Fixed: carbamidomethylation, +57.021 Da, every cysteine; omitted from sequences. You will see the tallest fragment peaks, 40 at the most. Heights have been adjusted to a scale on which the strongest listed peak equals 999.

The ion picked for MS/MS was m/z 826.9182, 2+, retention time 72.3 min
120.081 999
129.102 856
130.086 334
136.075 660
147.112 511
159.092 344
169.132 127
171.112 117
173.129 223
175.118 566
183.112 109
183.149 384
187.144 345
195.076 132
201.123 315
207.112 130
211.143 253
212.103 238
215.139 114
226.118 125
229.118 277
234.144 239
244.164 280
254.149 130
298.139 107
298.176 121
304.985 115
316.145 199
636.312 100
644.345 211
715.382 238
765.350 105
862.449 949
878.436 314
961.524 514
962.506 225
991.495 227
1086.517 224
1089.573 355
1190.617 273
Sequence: LDSFTQVFANQNLR - 0.99
Modified residues: none; Calculated mass: 1651.8318 Da; Precursor mass error: -6.0 ppm; Cleavages seen: 9 of 13; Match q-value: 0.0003; Protein match: Transcriptional-regulating factor 1 (Trerf1, Q8BXJ2); Location: 143-156; Organism: Mus musculus
Annotation: 120.081: imm. F, 862.449: y7, 175.118: y1, 961.524: y8, 1089.573: y9, 201.123: a2, 229.118: b2, 1190.617: y10, 715.382: y6, 644.345: y5, 316.145: b3, 298.139: b3-H2O

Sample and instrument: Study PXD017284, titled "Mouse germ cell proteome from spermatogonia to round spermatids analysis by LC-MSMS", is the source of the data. The sample was obtained from Mus musculus. Recorded for this sample: material: male germ cells; fraction: fraction 4. The digestion used trypsin. The measurements used Q Exactive HF as the mass spectrometer and HCD for fragmentation.